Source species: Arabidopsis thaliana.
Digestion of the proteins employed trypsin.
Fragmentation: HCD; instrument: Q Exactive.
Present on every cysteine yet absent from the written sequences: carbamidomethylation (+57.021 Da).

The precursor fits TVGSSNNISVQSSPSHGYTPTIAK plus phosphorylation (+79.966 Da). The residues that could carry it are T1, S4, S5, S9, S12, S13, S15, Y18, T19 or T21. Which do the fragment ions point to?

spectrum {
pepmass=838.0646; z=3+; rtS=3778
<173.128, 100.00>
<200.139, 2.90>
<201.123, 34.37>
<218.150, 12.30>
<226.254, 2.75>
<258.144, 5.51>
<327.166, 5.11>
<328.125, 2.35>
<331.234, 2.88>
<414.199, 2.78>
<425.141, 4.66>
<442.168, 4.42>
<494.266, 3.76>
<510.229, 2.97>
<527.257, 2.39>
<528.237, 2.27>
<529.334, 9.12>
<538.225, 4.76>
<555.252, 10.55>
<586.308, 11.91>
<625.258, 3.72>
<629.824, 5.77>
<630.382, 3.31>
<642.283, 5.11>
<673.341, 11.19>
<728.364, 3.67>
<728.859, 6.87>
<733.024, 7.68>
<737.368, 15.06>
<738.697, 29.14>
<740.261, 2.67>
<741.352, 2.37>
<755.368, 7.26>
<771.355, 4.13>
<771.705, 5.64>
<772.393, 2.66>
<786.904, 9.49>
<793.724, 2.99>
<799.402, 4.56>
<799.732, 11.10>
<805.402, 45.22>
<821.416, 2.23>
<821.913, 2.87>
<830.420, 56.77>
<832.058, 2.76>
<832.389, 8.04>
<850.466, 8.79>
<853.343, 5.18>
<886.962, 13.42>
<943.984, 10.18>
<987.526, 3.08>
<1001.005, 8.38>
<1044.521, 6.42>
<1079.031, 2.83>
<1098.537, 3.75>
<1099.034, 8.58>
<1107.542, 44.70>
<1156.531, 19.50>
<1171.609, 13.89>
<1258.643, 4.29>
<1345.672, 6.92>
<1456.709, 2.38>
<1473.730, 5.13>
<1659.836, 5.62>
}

Site assignment: S4 (TVGS(ph)SNNISVQSSPSHGYTPTIAK). The observation of b4 at 425.141 and y20 2+ at 1044.521 is consistent with S4 and inconsistent with S5. The assignment to S4 agrees with b3 at 258.144 and y22 2+ at 1156.531, while the assignment to T1 does not. When tested against y16 2+ at 830.420, y17 2+ at 886.962 and y18 2+ at 943.984, the placement at S4 holds and the placement at S9 does not.

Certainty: 95%
Matched peaks: 173.128 [a2] | 200.139 [y2-H2O] | 201.123 [b2] | 218.150 [y2] | 258.144 [b3] | 327.166 [b4-H3PO4] | 331.234 [y3] | 414.199 [b5-H3PO4] | 425.141 [b4] | 494.266 [y9 2+] | 528.237 [b6-H3PO4] | 529.334 [y5] | 586.308 [y11 2+] | 629.824 [y12 2+] | 630.382 [y6] | 642.283 [b7-H3PO4] | 673.341 [y13 2+] | 728.364 [y14-H2O 2+] | 728.859 [y14-NH3 2+] | 737.368 [y14 2+] | 740.261 [b7] | 755.368 [b8-H3PO4] | 771.355 [y22 3+] | 786.904 [y15 2+] | 805.402 [prec-H3PO4 3+] | 821.416 [y16-H2O 2+] | 821.913 [y16-NH3 2+] | 830.420 [y16 2+] | 832.058 [prec-H2O 3+] | 832.389 [prec-NH3 3+] | 850.466 [y8] | 853.343 [b8] | 886.962 [y17 2+] | 943.984 [y18 2+] | 987.526 [y9] | 1001.005 [y19 2+] | 1044.521 [y20 2+] | 1079.031 [y21-H3PO4 2+] | 1099.034 [b22-H3PO4 2+] | 1107.542 [y22-H3PO4 2+] | 1156.531 [y22 2+] | 1171.609 [y11] | 1258.643 [y12] | 1345.672 [y13] | 1456.709 [y14-NH3] | 1473.730 [y14] | 1659.836 [y16]